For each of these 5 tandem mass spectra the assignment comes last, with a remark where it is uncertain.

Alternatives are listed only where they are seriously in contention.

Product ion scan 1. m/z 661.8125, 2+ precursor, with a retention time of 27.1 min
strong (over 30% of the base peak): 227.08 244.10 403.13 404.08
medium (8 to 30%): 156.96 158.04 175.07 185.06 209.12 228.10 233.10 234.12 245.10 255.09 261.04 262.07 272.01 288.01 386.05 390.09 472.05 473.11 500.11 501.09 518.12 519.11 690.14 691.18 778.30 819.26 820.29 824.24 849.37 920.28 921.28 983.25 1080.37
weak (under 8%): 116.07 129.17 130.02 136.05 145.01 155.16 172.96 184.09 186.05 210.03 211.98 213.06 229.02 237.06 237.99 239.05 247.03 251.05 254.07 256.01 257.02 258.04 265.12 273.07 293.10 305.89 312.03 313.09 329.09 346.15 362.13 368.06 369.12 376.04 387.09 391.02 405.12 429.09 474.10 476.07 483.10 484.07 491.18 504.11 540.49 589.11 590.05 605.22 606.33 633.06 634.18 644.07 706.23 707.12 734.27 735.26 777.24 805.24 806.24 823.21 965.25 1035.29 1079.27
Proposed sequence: SRPYETADGGNR, probability 99%
Mods: none | Elemental formula: C53H83N19O21 | Precursor error: +7.1 ppm | Source protein: Uncharacterized protein ORF127 (ORF127, F1D1F0) | Measured neutral mass: 1321.610 Da
Fragment assignments:
136.05 → immonium Y
156.96 → y1-H2O
158.04 → y1-NH3
175.07 → y1
227.08 → b2-NH3
244.10 → b2
272.01 → y2-NH3
329.09 → y3-NH3
346.15 → y3
386.05 → y4-NH3
387.09 → y4-NH3 iso1
403.13 → y4
500.11 → y5-H2O
501.09 → y5-NH3
504.11 → b4
518.12 → y5
605.22 → a5
690.14 → y7
734.27 → b6
735.26 → b6 iso1
805.24 → b7
819.26 → y8
920.28 → b8

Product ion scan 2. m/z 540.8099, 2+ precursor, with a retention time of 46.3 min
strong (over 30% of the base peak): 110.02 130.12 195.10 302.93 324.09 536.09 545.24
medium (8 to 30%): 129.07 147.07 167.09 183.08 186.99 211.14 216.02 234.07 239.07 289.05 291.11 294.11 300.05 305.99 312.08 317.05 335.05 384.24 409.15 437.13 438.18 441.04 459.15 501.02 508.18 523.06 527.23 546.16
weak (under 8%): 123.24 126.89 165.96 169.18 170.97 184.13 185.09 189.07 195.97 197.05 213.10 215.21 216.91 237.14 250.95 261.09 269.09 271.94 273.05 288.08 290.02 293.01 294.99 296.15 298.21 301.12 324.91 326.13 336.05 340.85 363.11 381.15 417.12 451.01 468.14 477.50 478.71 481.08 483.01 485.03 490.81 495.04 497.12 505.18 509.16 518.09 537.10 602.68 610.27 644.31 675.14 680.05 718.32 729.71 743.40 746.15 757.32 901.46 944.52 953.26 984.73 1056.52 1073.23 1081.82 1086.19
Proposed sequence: HGEIVPLTSK, probability 99%
Mods: none | Elemental formula: C48H81N13O15 | Precursor error: +7.2 ppm | Source protein: Uncharacterized protein ORF127 (ORF127, F1D1F0) | Measured neutral mass: 1079.605 Da
Fragment assignments:
129.07 → y1-H2O
147.07 → y1
167.09 → a2
195.10 → b2
216.02 → y2-H2O
234.07 → y2
305.99 → b3-H2O
317.05 → b6++ or y3-H2O
324.09 → b3
335.05 → y3
409.15 → a4
437.13 → b4
508.18 → a5
527.23 → y5-H2O
536.09 → b5
537.10 → b5 iso1
545.24 → y5
546.16 → y5 iso1
644.31 → y6
718.32 → a7
757.32 → y7

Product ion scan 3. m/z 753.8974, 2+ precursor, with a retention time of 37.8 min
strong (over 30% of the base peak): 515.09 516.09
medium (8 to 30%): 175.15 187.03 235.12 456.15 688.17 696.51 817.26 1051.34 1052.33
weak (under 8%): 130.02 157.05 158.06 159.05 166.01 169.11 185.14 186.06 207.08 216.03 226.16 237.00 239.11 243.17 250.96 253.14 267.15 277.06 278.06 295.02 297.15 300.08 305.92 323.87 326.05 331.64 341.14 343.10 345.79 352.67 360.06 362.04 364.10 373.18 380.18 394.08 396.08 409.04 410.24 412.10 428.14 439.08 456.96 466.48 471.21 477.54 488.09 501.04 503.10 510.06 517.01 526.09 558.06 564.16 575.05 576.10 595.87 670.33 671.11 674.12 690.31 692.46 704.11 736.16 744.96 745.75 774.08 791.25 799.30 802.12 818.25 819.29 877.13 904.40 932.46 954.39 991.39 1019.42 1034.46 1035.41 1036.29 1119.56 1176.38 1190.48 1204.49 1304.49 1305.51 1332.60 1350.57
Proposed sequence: DALRPHELSQGQR, probability 99%
Mods: none | Elemental formula: C62H103N23O21 | Precursor error: +6.9 ppm | Source protein: Uncharacterized protein ORF127 (ORF127, F1D1F0) | Measured neutral mass: 1505.780 Da
Fragment assignments:
157.05 → y1-H2O
158.06 → y1-NH3
159.05 → a2
175.15 → y1
187.03 → b2
300.08 → b3
428.14 → a4
456.15 → b4
456.96 → b4 iso1
575.05 → y5
576.10 → y5 iso1
688.17 → y6
690.31 → b6
696.51 → y12++
744.96 → precursor-H2O++
791.25 → a7
817.26 → y7
818.25 → y7 iso1
819.29 → b7
954.39 → y8
1019.42 → b9
1034.46 → y9-NH3
1035.41 → y9-NH3 iso1
1051.34 → y9
1052.33 → y9 iso1
1119.56 → a10
1204.49 → b11
1304.49 → a12

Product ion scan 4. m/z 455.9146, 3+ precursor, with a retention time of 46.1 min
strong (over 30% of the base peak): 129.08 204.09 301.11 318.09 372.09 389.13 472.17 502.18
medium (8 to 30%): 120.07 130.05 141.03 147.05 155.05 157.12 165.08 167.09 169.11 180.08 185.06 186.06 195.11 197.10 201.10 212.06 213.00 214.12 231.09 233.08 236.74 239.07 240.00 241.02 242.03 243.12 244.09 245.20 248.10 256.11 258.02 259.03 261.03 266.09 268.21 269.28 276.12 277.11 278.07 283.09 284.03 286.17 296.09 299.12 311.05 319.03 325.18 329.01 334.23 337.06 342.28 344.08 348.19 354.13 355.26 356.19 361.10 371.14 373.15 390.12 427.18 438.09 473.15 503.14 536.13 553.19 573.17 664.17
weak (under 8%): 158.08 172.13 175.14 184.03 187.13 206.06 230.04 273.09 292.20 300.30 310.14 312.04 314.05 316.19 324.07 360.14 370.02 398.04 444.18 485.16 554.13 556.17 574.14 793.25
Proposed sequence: KFLM[Oxidation]QEAIANGK, probability 99%
Mods: oxidation on M4 | Elemental formula: C60H100N16O18S | Precursor error: +7.1 ppm | Source protein: Uncharacterized protein ORF127 (ORF127, F1D1F0) | Measured neutral mass: 1364.722 Da
Fragment assignments:
120.07 → immonium F
129.08 → y1-H2O
147.05 → y1
195.11 → b3++ or y4++
204.09 → y2
248.10 → a2
276.12 → b2
301.11 → y3-NH3
318.09 → y3
371.14 → b3-H2O or y4-H2O
372.09 → y4-NH3 or b3-NH3
389.13 → y4 or b3
485.16 → y5-NH3
502.18 → y5
503.14 → y5 iso1
536.13 → b4
793.25 → b6

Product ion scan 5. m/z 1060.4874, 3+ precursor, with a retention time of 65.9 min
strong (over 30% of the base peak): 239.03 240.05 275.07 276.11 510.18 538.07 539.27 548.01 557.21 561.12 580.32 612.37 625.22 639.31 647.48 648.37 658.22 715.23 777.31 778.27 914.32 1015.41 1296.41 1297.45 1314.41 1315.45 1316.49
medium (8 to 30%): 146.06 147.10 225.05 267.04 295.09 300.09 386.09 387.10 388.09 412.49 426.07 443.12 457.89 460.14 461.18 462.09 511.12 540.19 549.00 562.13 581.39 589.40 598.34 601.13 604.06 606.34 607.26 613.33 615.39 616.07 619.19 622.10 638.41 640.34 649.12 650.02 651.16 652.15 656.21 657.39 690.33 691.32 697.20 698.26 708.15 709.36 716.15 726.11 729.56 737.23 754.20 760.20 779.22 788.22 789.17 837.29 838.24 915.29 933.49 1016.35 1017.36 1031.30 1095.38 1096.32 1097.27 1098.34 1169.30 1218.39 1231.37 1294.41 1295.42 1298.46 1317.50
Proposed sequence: QQM[Oxidation]TNLHAGDQAYMFLPSDTHSETGQGAK, probability 75%; alternatively QQMTNLHAGDQAYM[Oxidation]FLPSDTHSETGQGAK, probability 15%
Localization is not certain.
Source protein: Uncharacterized protein ORF127 (ORF127, F1D1F0) | Measured neutral mass: 3178.440 Da
Fragment assignments for the leading candidate:
147.10 → y1
239.03 → b2-H2O
275.07 → y3
386.09 → b3-H2O or y4-NH3
443.12 → y5-NH3
460.14 → y5
561.12 → y6
601.13 → b5-H2O
619.19 → b5
647.48 → y18+++
656.21 → b12++
690.33 → y7
715.23 → b6-NH3
777.31 → y8
914.32 → y9
933.49 → b16++
1015.41 → y10
1016.35 → y10 iso1
1095.38 → b10-NH3
1314.41 → y13

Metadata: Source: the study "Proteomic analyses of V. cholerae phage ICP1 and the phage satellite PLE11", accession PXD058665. Species listed for the study: Vibrio cholerae O1 biovar El Tor str. N16961 and Vibrio phage ICP1_2006_E. The proteins were cleaved with trypsin. MS instrument: Orbitrap Fusion Lumos | fragmentation: HCD. Fragment tolerance: 0.5 m/z.